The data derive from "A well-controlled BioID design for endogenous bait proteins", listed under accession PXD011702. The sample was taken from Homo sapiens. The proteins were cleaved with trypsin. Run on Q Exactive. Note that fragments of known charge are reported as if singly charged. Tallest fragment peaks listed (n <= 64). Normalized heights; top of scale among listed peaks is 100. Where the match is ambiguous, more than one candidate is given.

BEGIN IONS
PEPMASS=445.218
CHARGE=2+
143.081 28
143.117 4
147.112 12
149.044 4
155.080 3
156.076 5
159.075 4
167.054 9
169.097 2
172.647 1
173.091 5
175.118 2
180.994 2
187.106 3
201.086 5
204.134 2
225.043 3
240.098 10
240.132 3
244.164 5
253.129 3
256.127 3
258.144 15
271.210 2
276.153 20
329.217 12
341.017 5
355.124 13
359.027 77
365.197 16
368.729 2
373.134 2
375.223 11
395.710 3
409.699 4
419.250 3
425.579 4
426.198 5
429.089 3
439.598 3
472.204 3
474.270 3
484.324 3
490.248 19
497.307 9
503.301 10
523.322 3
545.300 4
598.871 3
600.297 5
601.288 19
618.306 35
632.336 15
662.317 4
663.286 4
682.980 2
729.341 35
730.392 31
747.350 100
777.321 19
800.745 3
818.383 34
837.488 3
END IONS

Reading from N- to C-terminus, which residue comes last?
Lysine (K).

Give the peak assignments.
747.350 (y6) | 618.306 (y5) | 729.341 (y6-18) | 818.383 (y7) | 143.081 (b2) | 276.153 (y2) | 601.288 (y5-17) | 490.248 (y4) | 258.144 (y2-18) | 355.124 (EQD-18 internal) | 147.112 (y1) | 375.223 (y3) | 173.091 (AE-28 internal) | 600.297 (y5-18) | 201.086 (AE internal) | 409.699 (y7^2) | 472.204 (EQDV internal) | 373.134 (EQD internal)

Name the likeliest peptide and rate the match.
AAEQDVEK (99%)

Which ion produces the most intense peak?
m/z 747.350 corresponds to y6, i.e. the last 6 residues (EQDVEK), charge 1+.

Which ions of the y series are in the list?
y1, y2, y3, y4, y5, y6 and y7.